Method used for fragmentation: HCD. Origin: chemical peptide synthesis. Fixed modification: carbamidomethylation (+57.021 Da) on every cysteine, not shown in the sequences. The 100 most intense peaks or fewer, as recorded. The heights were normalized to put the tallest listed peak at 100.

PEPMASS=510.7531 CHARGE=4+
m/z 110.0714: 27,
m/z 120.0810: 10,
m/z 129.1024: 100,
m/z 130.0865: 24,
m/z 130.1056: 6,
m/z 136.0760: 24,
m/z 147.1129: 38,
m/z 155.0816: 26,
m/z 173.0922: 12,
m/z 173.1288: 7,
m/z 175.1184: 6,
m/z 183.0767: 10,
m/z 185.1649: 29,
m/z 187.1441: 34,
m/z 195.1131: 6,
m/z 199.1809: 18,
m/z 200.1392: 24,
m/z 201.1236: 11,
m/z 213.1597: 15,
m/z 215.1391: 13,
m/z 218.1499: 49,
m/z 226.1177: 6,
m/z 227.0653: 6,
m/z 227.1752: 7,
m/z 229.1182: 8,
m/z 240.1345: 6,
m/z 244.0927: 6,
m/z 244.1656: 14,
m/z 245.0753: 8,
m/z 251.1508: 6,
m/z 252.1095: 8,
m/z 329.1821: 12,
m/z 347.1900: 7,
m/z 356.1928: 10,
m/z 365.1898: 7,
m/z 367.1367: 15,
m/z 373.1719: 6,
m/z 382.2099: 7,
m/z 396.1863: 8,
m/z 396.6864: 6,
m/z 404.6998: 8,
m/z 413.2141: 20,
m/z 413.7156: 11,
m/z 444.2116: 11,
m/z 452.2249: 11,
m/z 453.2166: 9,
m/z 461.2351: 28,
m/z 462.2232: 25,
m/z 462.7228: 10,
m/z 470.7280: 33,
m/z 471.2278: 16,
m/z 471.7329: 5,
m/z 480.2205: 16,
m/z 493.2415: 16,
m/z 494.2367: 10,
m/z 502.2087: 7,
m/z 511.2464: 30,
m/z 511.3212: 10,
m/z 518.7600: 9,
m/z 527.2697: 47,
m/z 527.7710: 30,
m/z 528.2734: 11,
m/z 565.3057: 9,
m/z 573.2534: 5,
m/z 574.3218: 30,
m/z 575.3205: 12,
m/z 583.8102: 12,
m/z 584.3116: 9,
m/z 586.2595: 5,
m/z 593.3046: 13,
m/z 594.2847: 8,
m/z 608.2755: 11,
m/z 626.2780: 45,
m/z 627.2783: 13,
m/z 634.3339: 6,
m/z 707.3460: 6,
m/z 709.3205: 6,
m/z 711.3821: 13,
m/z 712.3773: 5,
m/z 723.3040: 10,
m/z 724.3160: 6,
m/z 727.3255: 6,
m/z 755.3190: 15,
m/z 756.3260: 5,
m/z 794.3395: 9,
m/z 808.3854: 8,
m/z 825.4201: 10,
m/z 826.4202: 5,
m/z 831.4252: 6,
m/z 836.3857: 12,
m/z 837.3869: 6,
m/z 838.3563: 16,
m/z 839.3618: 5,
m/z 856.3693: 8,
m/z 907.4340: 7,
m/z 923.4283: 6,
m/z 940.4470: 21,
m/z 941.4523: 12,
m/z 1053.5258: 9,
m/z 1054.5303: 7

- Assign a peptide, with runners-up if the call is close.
  EAAKEDETLLDNHLNEAK
Confidence in the match: very strong, 99%

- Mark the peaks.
  129.1024 = y1-H2O; 218.1499 = y2; 527.2697 = y9++; 626.2780 = b6-H2O; 147.1129 = y1; 187.1441 = internal TL-CO; 470.7280 = y8++; 574.3218 = y5; 527.7710 = y9++ isotope; 461.2351 = y4; 110.0714 = imm H; 200.1392 = y2-H2O; 130.0865 = y1-NH3; 940.4470 = y8; 413.2141 = y7++; 199.1809 = internal LL-CO; 471.2278 = y8++ isotope; 480.2205 = internal LDNH; 367.1367 = internal DNH; 755.3190 = b7-H2O; 711.3821 = y6; 215.1391 = internal TL; 627.2783 = b6-H2O isotope; 583.8102 = y10++; 941.4523 = y8 isotope; 329.1821 = y3-H2O; 173.0922 = a2; 575.3205 = y5 isotope; 413.7156 = y7++ isotope; 528.2734 = y9++ 2nd isotope; 444.2116 = y4-NH3; 201.1236 = y2-NH3; 183.0767 = b2-H2O; 825.4201 = y7; 494.2367 = b9++; 356.1928 = y6++; 518.7600 = y9-NH3++; 1053.5258 = y9; 584.3116 = y10++ isotope; 252.1095 = internal NH; 404.6998 = y7-NH3++; 229.1182 = internal LD; 856.3693 = b8-H2O; 245.0753 = internal ED; 382.2099 = b4-H2O; 1054.5303 = y9 isotope; 347.1900 = y3; 227.1752 = internal LL; 365.1898 = internal NHL; 244.0927 = internal NE; 130.1056 = y1-H2O isotope; 251.1508 = internal HL; 373.1719 = internal KED; 227.0653 = internal ED-H2O; 923.4283 = y8-NH3; 634.3339 = y11++; 826.4202 = y7 isotope; 756.3260 = b7-H2O isotope; 471.7329 = y8++ 2nd isotope

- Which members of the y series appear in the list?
  y1, y2, y3, y4, y5, y6, y7, y8, y9, y10 and y11.

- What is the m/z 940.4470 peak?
  The annotation at m/z 940.4470 is y8, which stands for the last 8 residues (DNHLNEAK), charge 1+.

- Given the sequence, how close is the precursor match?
  The error is +1.3 ppm relative to the theoretical m/z of 510.7525.